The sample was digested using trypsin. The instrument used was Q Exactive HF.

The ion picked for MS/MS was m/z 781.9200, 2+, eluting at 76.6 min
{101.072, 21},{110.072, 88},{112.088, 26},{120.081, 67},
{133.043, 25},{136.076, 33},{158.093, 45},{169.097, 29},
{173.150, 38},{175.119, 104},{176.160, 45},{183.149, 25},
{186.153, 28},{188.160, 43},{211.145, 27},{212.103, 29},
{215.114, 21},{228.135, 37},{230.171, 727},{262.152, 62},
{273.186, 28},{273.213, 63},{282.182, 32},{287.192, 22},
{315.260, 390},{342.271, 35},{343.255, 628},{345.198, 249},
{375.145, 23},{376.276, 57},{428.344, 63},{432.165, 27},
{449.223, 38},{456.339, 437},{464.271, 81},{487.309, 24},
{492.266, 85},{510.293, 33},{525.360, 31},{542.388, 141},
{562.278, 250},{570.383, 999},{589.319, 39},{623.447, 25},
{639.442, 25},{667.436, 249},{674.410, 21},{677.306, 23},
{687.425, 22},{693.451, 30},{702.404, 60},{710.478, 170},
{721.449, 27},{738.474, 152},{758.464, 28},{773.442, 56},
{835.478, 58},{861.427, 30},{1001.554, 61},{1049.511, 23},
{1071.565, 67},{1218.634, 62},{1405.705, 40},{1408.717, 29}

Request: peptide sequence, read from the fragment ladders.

In neutral form, the 2+ precursor at m/z 781.9200 has a mass of 1561.825 Da.

y ladder from the C-terminus, baseline water + proton = 19.018:
y1 175.119: +156.101 = R
y? 562.278: +387.159 = a stretch of undetermined residues
y? 677.306: +115.028 = D
y? 861.427: +184.121 = a gap, perhaps A + L/I
y? 1071.565: +210.138 = a gap, perhaps L/I + P
y? 1218.634: +147.069 = F
From the last y ion to the whole peptide (MH+): 344.20 = D with the terminal +229.16

b series (read from the N-terminus; start 1.007, a proton):
b1 345.198: +344.191 = D with the terminal +229.16
b2 492.266: +147.068 = F
b3 589.319: +97.053 = P
b4 702.404: +113.085 = L/I
b5 773.442: +71.038 = A
b7 1001.554: +228.112 = a gap, perhaps D + L/I, or E + V, or M + P

b 773.442 plus y 677.306 differs from the neutral mass plus two protons by 113.09 = L/I

Result: (tmt)-DFPLALD{387.159}R, incomplete where a mass is shown. L = Leu or Ile.

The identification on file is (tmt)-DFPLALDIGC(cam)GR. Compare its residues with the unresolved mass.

IGC(cam)G accounts for the 387.159 gap (calc. 387.158).
Calculated mass 1561.813 Da; observed 1561.825 Da.

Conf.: firm
Peak identities:
112.09 → immonium R-NH3
120.08 → immonium F
133.04 → immonium C(cam)
158.09 → y1-NH3
175.12 → y1
215.11 → y2-NH3
230.17 → tag ion
282.18 → int PLA
345.20 → b1
375.15 → y3-NH3
432.17 → y4-NH3
464.27 → a2
492.27 → b2
510.29 → int PLALD
562.28 → y5
589.32 → b3
674.41 → a4
677.31 → y6
702.40 → b4
773.44 → b5
861.43 → y8
1001.55 → b7
1071.57 → y10
1218.63 → y11